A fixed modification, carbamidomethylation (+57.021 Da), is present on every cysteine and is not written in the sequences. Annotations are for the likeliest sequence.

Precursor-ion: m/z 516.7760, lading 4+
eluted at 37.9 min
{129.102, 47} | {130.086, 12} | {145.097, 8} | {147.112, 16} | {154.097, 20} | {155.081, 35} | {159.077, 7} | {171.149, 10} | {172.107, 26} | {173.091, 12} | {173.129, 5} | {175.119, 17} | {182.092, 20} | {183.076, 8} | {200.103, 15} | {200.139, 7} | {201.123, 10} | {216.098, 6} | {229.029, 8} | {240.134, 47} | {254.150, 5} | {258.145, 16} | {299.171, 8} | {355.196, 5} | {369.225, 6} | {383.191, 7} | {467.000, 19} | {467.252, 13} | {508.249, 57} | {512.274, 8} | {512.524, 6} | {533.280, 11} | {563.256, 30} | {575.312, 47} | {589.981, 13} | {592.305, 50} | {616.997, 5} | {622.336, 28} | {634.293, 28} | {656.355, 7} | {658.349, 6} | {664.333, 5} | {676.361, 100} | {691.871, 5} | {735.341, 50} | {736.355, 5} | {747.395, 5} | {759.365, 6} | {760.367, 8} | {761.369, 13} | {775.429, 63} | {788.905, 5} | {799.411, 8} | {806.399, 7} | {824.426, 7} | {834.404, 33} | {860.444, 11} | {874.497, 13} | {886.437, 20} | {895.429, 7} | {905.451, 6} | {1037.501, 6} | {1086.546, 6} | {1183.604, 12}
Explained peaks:
y1-H2O 129.102
y1-NH3 130.086
y3++ 145.097
y1 147.112
a2 172.107
b2-H2O 182.092
b2-NH3 183.076
b2 200.103
y2-H2O 200.139
y2-NH3 201.123
internal PGLS 355.196
y18++++ 467.000
b5 467.252
precursor-H2O++++ 512.274
precursor-NH3++++ 512.524
b11++ 533.280
y17+++ 589.981
y11++ 592.305
y18+++ 622.336
y12++ 656.355
b7-H2O 664.333
y13++ 691.871
b8-NH3 736.355
y14-NH3++ 747.395
y15++ 799.411
y8 886.437
y10 1086.546
y11 1183.604
Best candidate: QAPGLSQAKPSLPDRNDAAK
ID confidence: 99%
Monoisotopic mass: 2063.0760 Da
Mass error: -0.5 ppm
Share of listed intensity explained: 35%
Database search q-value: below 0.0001
Taxon: Homo sapiens
Precursor neutral mass: 2063.075 Da
Probable second peptide in the scan: GTVVTGTLER, charge 2, m/z 516.79; its peaks: b2 159.077, y1 175.119, b3 258.145, y5 575.312, y6 676.361, y7 775.429, y8 874.497

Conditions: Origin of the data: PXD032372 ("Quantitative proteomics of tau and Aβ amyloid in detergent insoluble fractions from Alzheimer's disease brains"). Derived from Homo sapiens. Experimental condition: material: frontal cortex; clinical group: Alzheimer's disease. Digestion: trypsin. The peptide ions were fragmented by HCD; the mass spectrometer was Orbitrap Eclipse.